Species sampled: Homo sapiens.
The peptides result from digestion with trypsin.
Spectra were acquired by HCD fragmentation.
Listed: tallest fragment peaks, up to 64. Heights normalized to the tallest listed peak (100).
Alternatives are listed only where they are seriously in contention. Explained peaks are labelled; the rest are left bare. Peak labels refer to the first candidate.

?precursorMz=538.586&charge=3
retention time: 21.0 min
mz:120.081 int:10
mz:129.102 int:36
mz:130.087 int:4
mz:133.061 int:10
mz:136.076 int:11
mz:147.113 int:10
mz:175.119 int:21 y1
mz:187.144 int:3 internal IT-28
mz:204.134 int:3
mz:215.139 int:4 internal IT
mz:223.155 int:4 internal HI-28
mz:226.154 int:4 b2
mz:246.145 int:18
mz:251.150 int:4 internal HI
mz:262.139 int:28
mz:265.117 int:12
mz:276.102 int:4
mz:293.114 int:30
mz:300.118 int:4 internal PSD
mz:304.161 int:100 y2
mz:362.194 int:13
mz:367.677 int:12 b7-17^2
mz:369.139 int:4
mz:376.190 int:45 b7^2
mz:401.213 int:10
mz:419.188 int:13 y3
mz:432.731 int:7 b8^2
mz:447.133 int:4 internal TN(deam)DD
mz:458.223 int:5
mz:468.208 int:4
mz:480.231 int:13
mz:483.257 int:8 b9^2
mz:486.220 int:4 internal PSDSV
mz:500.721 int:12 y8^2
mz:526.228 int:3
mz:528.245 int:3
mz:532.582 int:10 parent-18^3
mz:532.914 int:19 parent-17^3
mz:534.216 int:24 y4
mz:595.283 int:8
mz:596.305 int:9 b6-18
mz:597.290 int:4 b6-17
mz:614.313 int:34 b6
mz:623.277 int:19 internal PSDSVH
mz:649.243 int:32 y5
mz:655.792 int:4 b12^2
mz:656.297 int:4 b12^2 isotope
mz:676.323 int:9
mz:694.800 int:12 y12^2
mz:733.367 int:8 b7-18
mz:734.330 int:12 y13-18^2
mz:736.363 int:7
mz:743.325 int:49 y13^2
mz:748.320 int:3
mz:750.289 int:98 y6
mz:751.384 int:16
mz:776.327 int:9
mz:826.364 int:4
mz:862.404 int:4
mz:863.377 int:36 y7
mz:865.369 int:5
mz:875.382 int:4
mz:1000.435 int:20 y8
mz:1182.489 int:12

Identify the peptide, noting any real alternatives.
KPSDSVHITN(deam)DDER
Confidence: secure
Lower-ranked matches: none close

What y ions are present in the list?
y1, y2, y3, y4, y5, y6, y7, y8, y12 and y13.

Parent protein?
Structural maintenance of chromosomes flexible hinge domain-containing protein 1 (SMCHD1, A6NHR9), residues 291 to 304.